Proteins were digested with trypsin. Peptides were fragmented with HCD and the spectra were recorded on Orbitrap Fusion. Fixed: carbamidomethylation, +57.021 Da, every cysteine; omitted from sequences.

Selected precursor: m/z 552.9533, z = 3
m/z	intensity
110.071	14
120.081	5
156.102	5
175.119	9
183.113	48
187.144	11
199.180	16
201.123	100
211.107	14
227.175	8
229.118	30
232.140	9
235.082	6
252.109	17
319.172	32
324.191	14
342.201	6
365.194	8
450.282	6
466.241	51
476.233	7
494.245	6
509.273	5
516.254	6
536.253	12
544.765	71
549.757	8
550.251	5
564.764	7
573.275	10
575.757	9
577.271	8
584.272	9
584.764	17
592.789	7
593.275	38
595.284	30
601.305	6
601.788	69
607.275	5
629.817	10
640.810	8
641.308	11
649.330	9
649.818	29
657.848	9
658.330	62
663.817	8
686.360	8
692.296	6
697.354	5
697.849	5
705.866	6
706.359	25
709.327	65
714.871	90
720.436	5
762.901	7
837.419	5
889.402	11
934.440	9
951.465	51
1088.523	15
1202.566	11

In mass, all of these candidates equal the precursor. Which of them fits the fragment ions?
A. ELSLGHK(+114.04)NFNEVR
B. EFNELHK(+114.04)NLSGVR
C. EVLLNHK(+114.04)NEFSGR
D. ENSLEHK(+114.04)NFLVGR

Option C: EVLLNHK(+114.04)NEFSGR.

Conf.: 99%
Identified fragments: Imm-H 110.071, Imm-F 120.081, y1 175.119, internal LL-CO 199.180, a2 201.123, b2-H2O 211.107, internal LL 227.175, b2 229.118, y2 232.140, internal NH 252.109, y3 319.172, b3-H2O 324.191, b3 342.201, internal LNH 365.194, y4 466.241, y7++ 476.233, internal NHK(+114.04) 494.245, y8-NH3++ 536.253, y8++ 544.765, y5-H2O 577.271, y9-NH3++ 593.275, y5 595.284, y9++ 601.788, y10-H2O++ 649.330, y10-NH3++ 649.818, y10++ 658.330, y6-NH3 692.296, y11-H2O++ 705.866, y11-NH3++ 706.359, y6 709.327, y11++ 714.871, y7-NH3 934.440, y7 951.465, y8 1088.523, y9 1202.566